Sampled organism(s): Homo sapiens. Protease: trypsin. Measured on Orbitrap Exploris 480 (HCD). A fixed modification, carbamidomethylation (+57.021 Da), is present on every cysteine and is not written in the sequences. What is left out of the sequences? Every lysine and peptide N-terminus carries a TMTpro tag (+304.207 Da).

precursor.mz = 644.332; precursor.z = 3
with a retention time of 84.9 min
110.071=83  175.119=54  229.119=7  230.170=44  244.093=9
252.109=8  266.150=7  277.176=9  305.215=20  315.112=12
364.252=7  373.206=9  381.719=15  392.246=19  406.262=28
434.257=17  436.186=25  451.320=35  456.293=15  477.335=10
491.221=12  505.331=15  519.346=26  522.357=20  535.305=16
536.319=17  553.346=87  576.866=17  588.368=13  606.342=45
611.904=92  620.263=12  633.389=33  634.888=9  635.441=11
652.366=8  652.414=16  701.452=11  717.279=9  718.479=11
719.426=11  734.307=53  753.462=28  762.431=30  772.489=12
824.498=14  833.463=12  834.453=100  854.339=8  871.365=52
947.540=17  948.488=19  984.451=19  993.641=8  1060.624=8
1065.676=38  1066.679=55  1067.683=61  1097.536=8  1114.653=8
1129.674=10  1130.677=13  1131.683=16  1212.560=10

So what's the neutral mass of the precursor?
1929.974 Da, the result of (m/z minus 1.00728) times 3.

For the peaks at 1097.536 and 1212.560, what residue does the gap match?
The two peaks differ by 115.024; this matches aspartate (D), residue mass 115.027.

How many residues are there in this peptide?
14 amino acid residues.

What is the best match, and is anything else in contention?
1. ETALDILHNENSDR 99%

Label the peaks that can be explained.
  110.071 Imm-H
  175.119 y1
  305.215 cleaved tag
  406.262 a1
  434.257 b1
  436.186 y7(2+)
  491.221 y4
  535.305 b2
  606.342 b3
  620.263 y5
  717.279 y6-17
  719.426 b4
  734.307 y6
  834.453 b5
  854.339 y7-17
  871.365 y7
  947.540 b6
  984.451 y8
  1060.624 b7
  1097.536 y9
  1212.560 y10
Apparently also in the isolation window: TLNEADCATVPPAIR/3 at m/z 644.68, with y4 456.293, b2 519.346, y5 553.346, b3 633.389, y6 652.414, y7 753.462, b4 762.431, y8 824.498, b5 833.463